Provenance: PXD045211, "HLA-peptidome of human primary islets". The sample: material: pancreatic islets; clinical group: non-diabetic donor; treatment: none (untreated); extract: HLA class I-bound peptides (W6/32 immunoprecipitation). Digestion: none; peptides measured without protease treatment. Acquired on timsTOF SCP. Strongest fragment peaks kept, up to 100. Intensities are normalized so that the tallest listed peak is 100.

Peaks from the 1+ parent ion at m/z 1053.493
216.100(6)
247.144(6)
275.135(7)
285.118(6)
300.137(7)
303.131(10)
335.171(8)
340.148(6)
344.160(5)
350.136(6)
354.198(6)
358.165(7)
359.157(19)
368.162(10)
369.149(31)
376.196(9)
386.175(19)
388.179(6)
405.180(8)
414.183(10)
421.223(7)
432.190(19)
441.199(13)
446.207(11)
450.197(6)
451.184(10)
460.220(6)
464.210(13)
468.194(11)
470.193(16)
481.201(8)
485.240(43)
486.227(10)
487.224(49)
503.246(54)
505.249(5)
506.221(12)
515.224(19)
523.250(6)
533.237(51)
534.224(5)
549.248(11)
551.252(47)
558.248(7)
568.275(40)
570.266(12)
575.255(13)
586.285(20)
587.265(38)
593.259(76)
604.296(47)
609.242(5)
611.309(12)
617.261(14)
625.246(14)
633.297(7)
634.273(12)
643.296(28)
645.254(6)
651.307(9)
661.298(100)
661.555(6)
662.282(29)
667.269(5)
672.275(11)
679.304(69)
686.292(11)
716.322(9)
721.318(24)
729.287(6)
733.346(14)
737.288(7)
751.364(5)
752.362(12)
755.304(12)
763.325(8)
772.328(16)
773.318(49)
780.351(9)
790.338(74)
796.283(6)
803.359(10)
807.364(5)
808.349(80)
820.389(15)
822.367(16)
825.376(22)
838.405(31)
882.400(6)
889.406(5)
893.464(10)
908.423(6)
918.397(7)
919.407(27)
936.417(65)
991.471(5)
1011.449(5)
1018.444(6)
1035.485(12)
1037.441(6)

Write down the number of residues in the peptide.
Peptide length = 9 residues.

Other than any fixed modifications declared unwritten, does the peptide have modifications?
No.

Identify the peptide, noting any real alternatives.
SQSFTQEQV
Certainty: confident
Other possibilities: none

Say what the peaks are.
503.246: y4; 604.296: y5; 751.364: y6; 838.405: y7; 216.100: b2; 303.131: b3; 450.197: b4; 551.252: b5; 679.304: b6; 808.349: b7; 936.417: b8; 485.240: y4-H2O; 486.227: y4-NH3; 586.285: y5-H2O; 587.265: y5-NH3; 733.346: y6-H2O; 820.389: y7-H2O; 432.190: b4-H2O; 533.237: b5-H2O; 534.224: b5-NH3; 661.298: b6-H2O; 662.282: b6-NH3; 790.338: b7-H2O; 918.397: b8-H2O; 919.407: b8-NH3; 275.135: a3; 523.250: a5; 651.307: a6; 780.351: a7; 908.423: a8; 1035.485: prec-H2O; 359.157: int TQE; 368.162: int QEQ-H2O; 386.175: int QEQ; 464.210: int QSFT; 487.224: int TQEQ; 506.221: int FTQE